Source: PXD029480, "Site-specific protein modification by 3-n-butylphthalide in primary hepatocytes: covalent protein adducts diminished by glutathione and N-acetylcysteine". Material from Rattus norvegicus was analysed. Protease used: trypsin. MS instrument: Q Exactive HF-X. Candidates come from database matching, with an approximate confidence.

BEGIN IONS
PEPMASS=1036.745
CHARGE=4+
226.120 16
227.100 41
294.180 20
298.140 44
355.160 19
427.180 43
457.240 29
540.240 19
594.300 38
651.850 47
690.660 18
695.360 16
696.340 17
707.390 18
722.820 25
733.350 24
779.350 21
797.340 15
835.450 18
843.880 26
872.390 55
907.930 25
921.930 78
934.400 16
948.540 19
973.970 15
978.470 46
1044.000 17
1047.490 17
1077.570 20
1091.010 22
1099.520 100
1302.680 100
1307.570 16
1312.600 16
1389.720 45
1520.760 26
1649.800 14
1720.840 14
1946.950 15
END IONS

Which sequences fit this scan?
STVHDQEHIMEHLEGVINQPEAEMSPQELQLHYFK
P(correct): 99%
Other candidates: -

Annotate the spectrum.
1302.680,y10
1099.520,b19(2+)
921.930,b16(2+)
872.390,b15(2+)
651.850,y10(2+)
978.470,b17(2+)
1389.720,y11
298.140,PEA internal
427.180,PEAE internal
594.300,y4
457.240,y3
843.880,b14(2+)
1520.760,y12
722.820,b12(2+)
733.350,b19(3+)
1091.010,b19-17(2+)
779.350,b13(2+)
294.180,y2
1077.570,y8
355.160,QPE internal
948.540,y7
540.240,b5
690.660,b18(3+)
707.390,y5
835.450,y6
1047.490,b9
1307.570,b11
226.120,QP internal
1312.600,b23(2+)
695.360,y11(2+)
934.400,b8
1946.950,y16
797.340,b7
973.970,y16(2+)
1649.800,y13
1720.840,y14